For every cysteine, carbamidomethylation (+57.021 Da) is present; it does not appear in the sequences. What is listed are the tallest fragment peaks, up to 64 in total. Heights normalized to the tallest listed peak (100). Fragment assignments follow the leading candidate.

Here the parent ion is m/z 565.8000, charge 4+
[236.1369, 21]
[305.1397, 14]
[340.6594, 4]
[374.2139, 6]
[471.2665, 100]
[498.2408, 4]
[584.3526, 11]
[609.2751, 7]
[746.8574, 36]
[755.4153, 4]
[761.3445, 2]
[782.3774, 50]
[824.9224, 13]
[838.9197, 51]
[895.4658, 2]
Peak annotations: y4(2+) at 236.1369 | b5(2+) at 305.1397 | b6(2+) at 340.6594 | y3 at 374.2139 | y4 at 471.2665 | b13(3+) at 498.2408 | y5 at 584.3526 | b5 at 609.2751 | b13(2+) at 746.8574 | y13(2+) at 755.4153 | b14(2+) at 782.3774 | b15(2+) at 838.9197 | b16(2+) at 895.4658
ID: HRAEDAAEDRILDALLPQAR
Conf.: probable
Theoretical neutral mass: 2259.1720 Da
Precursor error: -0.5 ppm
Bond coverage: 8 of 19
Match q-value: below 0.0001
Protein's organism: Pseudomonas putida
Observed mass: 2259.171 Da

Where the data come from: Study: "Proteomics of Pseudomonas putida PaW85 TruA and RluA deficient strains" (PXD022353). Sample origin: Pseudomonas putida KT2440. Sample conditions: strain: PaW85 (KT2440 isogenic); material: whole cells; genotype: wild type; medium: M9 glucose + casamino acids; time: mid-log phase. Protein cleavage by trypsin. Run on LTQ Orbitrap XL.